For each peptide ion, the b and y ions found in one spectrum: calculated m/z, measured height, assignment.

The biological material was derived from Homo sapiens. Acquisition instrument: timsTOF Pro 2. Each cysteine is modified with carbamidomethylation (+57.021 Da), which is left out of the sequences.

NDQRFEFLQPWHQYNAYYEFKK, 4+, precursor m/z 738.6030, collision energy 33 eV
| 357.6947 | 87 | "y5 2+"
| 422.2762 | 65 | "y3"
| 439.2263 | 70 | "y6 2+"
| 469.2118 | 39 | "b7 2+"
| 514.2368 | 54 | "b4"
| 525.7538 | 62 | "b8 2+"
| 531.7664 | 53 | "y8 2+"
| 551.3188 | 47 | "y4"
| 589.7831 | 100 | "b9 2+"
| 661.3052 | 33 | "b5"
| 714.3821 | 94 | "y5"
| 731.3491 | 55 | "b11 2+"
| 745.8568 | 82 | "y11 2+"
| 790.3478 | 42 | "b6"
| 838.8964 | 36 | "y12 2+"
| 877.4454 | 36 | "y6"
| 887.4229 | 89 | "y13 2+"
| 937.4163 | 40 | "b7"
| 945.4395 | 5 | "b14 2+"
| 948.4825 | 46 | "y7"
| 951.4521 | 62 | "y14 2+"
| 1002.4610 | 53 | "b15 2+"
| 1007.9941 | 100 | "y15 2+"
| 1037.9796 | 64 | "b16 2+"
| 1050.5004 | 61 | "b8"
| 1062.5255 | 35 | "y8"
| 1081.5283 | 40 | "y16 2+"
| 1178.5588 | 27 | "b9"
| 1225.5887 | 64 | "y9"
| 1490.7063 | 16 | "y11"

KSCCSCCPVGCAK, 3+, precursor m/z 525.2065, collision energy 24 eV
| 316.1653 | 57 | "y6 2+"
| 435.2020 | 48 | "y4"
| 476.1959 | 63 | "y8 2+"
| 520.6744 | 45 | "b8 2+"
| 534.2704 | 38 | "y5"
| 536.1956 | 42 | "b4"
| 623.2276 | 57 | "b5"
| 631.3232 | 100 | "y6"
| 783.2582 | 40 | "b6"
| 791.3539 | 26 | "y7"
| 943.2889 | 62 | "b7"

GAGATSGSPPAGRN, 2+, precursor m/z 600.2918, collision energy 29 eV
| 289.1619 | 67 | "y2"
| 346.1833 | 57 | "y3"
| 358.1721 | 39 | "b5"
| 445.2041 | 83 | "b6"
| 502.2256 | 40 | "b7"
| 514.2732 | 100 | "y5"
| 589.2576 | 100 | "b8"
| 611.3260 | 43 | "y6"
| 698.3580 | 76 | "y7"
| 755.3795 | 60 | "y8"
| 842.4115 | 76 | "y9"
| 854.4003 | 17 | "b11"
| 911.4218 | 40 | "b12"
| 943.4592 | 41 | "y10"
| 1071.5178 | 31 | "y12"

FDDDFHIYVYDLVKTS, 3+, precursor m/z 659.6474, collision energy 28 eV
| 335.1925 | 48 | "y3"
| 389.1456 | 75 | "b6 2+"
| 434.2609 | 59 | "y4"
| 527.2192 | 19 | "b8 2+"
| 547.3450 | 29 | "y5"
| 658.2852 | 63 | "b10 2+"
| 662.3719 | 80 | "y6"
| 715.7986 | 48 | "b11 2+"
| 742.8928 | 47 | "y12 2+"
| 777.2839 | 93 | "b6"
| 825.4352 | 100 | "y7"
| 857.9198 | 55 | "y14 2+"
| 890.3679 | 55 | "b7"
| 915.4332 | 71 | "y15 2+"
| 1053.4313 | 71 | "b8"
| 1087.5670 | 77 | "y9"
| 1152.4996 | 51 | "b9"
| 1315.5630 | 6 | "b10"

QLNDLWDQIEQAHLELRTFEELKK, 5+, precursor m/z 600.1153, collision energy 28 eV
| 356.1928 | 33 | "b3"
| 471.2198 | 41 | "b4"
| 517.3344 | 29 | "y4"
| 584.3038 | 100 | "b5"
| 646.8641 | 60 | "y10 2+"
| 703.4061 | 59 | "y11 2+"
| 770.3832 | 11 | "b6"
| 771.9355 | 47 | "y12 2+"
| 807.4541 | 35 | "y13 2+"
| 871.4834 | 33 | "y14 2+"
| 885.4101 | 28 | "b7"
| 936.0047 | 28 | "y15 2+"
| 992.5468 | 48 | "y16 2+"
| 1013.4687 | 29 | "b8"
| 1163.6783 | 28 | "y9"

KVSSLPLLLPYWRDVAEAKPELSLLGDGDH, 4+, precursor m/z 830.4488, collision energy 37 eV
| 328.1252 | 70 | "y3"
| 515.3188 | 48 | "b5"
| 576.7802 | 100 | "y11 2+"
| 613.2576 | 50 | "y6"
| 640.8277 | 67 | "y12 2+"
| 676.3463 | 56 | "y13 2+"
| 725.4556 | 98 | "b7"
| 813.3737 | 63 | "y8"
| 884.5114 | 99 | "b15 2+"
| 926.4578 | 25 | "y9"
| 951.6237 | 37 | "b9"
| 961.4843 | 69 | "y18 2+"
| 984.5513 | 64 | "b17 2+"
| 1020.0698 | 38 | "b18 2+"
| 1055.5004 | 52 | "y10"
| 1084.1173 | 58 | "b19 2+"
| 1152.5531 | 37 | "y11"
| 1184.5820 | 54 | "y21 2+"

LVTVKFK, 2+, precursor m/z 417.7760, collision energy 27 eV
| 294.1812 | 46 | "y2"
| 314.2074 | 35 | "b3"
| 422.2762 | 30 | "y3"
| 521.3446 | 45 | "y4"
| 622.3923 | 100 | "y5"
| 721.4607 | 54 | "y6"

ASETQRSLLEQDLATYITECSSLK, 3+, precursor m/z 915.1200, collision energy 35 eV
| 347.2289 | 29 | "y3"
| 389.1667 | 48 | "b4"
| 434.2609 | 18 | "y4"
| 517.2253 | 49 | "b5"
| 550.7682 | 41 | "y9 2+"
| 558.2882 | 68 | "b10 2+"
| 594.2916 | 70 | "y5"
| 601.2921 | 64 | "y10 2+"
| 622.3175 | 58 | "b11 2+"
| 636.8107 | 76 | "y11 2+"
| 679.8309 | 100 | "b12 2+"
| 723.3342 | 48 | "y6"
| 750.8661 | 22 | "y13 2+"
| 771.8915 | 69 | "b14 2+"
| 814.8954 | 48 | "y14 2+"
| 822.4154 | 52 | "b15 2+"
| 824.3818 | 52 | "y7"
| 873.4424 | 31 | "b8"
| 903.9471 | 81 | "b16 2+"
| 937.4659 | 81 | "y8"
| 960.4891 | 61 | "b17 2+"
| 986.5266 | 22 | "b9"
| 992.5008 | 77 | "y17 2+"
| 1011.0129 | 41 | "b18 2+"
| 1100.5293 | 40 | "y9"
| 1115.5691 | 36 | "b10"
| 1201.5769 | 40 | "y10"
| 1243.6277 | 45 | "b11"
| 1272.6140 | 22 | "y11"
| 1385.6981 | 19 | "y12"
| 1500.7251 | 5 | "y13"

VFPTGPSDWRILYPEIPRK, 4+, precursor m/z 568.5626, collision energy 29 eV
| 344.1969 | 42 | "b3"
| 370.2267 | 60 | "y6 2+"
| 400.2667 | 55 | "y3"
| 513.3508 | 57 | "y4"
| 642.3933 | 30 | "y5"
| 735.9326 | 76 | "y11 2+"
| 739.4461 | 100 | "y6"
| 793.4461 | 64 | "y12 2+"
| 815.4248 | 83 | "b14 2+"
| 836.9621 | 85 | "y13 2+"
| 885.4885 | 73 | "y14 2+"
| 902.5094 | 38 | "y7"
| 913.9992 | 64 | "y15 2+"
| 936.4882 | 33 | "b16 2+"
| 964.5231 | 39 | "y16 2+"

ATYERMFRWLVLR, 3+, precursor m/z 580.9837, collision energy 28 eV
| 311.1532 | 32 | "b5 2+"
| 387.2714 | 39 | "y3"
| 450.2076 | 37 | "b7 2+"
| 465.1980 | 28 | "b4"
| 500.3555 | 15 | "y4"
| 528.2582 | 100 | "b8 2+"
| 560.8260 | 41 | "y8 2+"
| 621.2979 | 25 | "b9 2+"
| 621.2991 | 34 | "b5"
| 677.8399 | 32 | "b10 2+"
| 686.4348 | 24 | "y5"
| 727.3741 | 31 | "b11 2+"
| 752.3396 | 21 | "b6"
| 783.9161 | 71 | "b12 2+"
| 784.9296 | 34 | "y11 2+"

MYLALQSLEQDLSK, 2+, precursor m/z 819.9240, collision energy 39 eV
| 295.1111 | 83 | "b2"
| 347.2289 | 13 | "y3"
| 408.1952 | 59 | "b3"
| 462.2558 | 53 | "y4"
| 479.2323 | 86 | "b4"
| 590.3144 | 12 | "y5"
| 592.3163 | 56 | "b5"
| 719.3570 | 64 | "y6"
| 720.3749 | 18 | "b6"
| 807.4069 | 16 | "b7"
| 832.4411 | 76 | "y7"
| 919.4731 | 77 | "y8"
| 920.4910 | 24 | "b8"
| 1047.5317 | 48 | "y9"
| 1049.5336 | 56 | "b9"
| 1160.6157 | 100 | "y10"
| 1177.5922 | 38 | "b10"
| 1231.6528 | 43 | "y11"
| 1344.7369 | 17 | "y12"
| 1507.8003 | 15 | "y13"

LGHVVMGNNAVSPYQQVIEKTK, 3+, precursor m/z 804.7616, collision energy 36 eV
| 308.1717 | 33 | "b3"
| 407.2401 | 46 | "b4"
| 461.7318 | 54 | "b9 2+"
| 487.2875 | 100 | "y8 2+"
| 497.2504 | 76 | "b10 2+"
| 505.2980 | 33 | "y4"
| 506.3085 | 66 | "b5"
| 546.7845 | 51 | "b11 2+"
| 617.3455 | 71 | "y10 2+"
| 637.3490 | 53 | "b6"
| 660.8615 | 92 | "y11 2+"
| 710.3958 | 55 | "y12 2+"
| 717.4505 | 40 | "y6"
| 720.3586 | 42 | "b14 2+"
| 784.3879 | 55 | "b15 2+"
| 808.4134 | 36 | "b8"
| 845.5091 | 30 | "y7"
| 848.4172 | 43 | "b16 2+"
| 897.9514 | 74 | "b17 2+"
| 922.4564 | 44 | "b9"
| 953.9882 | 76 | "y17 2+"
| 954.4935 | 34 | "b18 2+"
| 993.4935 | 37 | "b10"
| 1003.5224 | 49 | "y18 2+"
| 1053.0566 | 77 | "y19 2+"
| 1092.5619 | 35 | "b11"
| 1136.6310 | 6 | "y9"
| 1150.0968 | 43 | "y21 2+"
| 1179.5939 | 31 | "b12"
| 1233.6837 | 43 | "y10"
| 1320.7158 | 37 | "y11"